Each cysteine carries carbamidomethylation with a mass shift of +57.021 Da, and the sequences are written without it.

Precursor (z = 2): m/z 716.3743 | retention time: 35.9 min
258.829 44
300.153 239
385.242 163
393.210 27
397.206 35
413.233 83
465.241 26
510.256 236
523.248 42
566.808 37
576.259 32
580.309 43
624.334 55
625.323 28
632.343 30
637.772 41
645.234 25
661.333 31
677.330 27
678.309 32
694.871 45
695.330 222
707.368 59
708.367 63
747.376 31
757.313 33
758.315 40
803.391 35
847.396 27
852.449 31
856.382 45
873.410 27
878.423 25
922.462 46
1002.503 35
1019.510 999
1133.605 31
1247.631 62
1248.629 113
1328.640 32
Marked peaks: 580.31 y5 | 695.33 y6 | 922.46 y8 | 1019.51 y9 | 510.26 y9(2+) | 566.81 y10(2+) | 1247.63 y11 | 300.15 b3 | 413.23 b4 | 624.33 b6 | 852.45 b8 | 677.33 y6-H2O | 678.31 y6-NH3 | 1002.50 y9-NH3 | 385.24 a4 | 707.37 prec-H2O(2+) | 397.21 ADLP internal
Proposed peptide: IADLPNIDGNYVK, secure
PTMs: none | Formula: C64H102N16O21 | Calculated monoisotopic mass: 1430.7405 Da | Intensity explained: 73% | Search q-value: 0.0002 | Species: Mycobacterium phage | Precursor neutral mass: 1430.734 Da | Residues whose order the peaks leave open: I1-A2, G9-K13

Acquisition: The sample under study is from Mycobacterium phage Bxb1. Highly purified mycobacteriophage Bxb1 particles were digested to identify the proteins associated with the phage particle. A single run of purified phage particles was analysed. Experimental condition: material: purified phage particles; extract: SDS lysate, S-trap tryptic digest. Proteolytic enzyme: trypsin. The instrument was timsTOF Pro 2.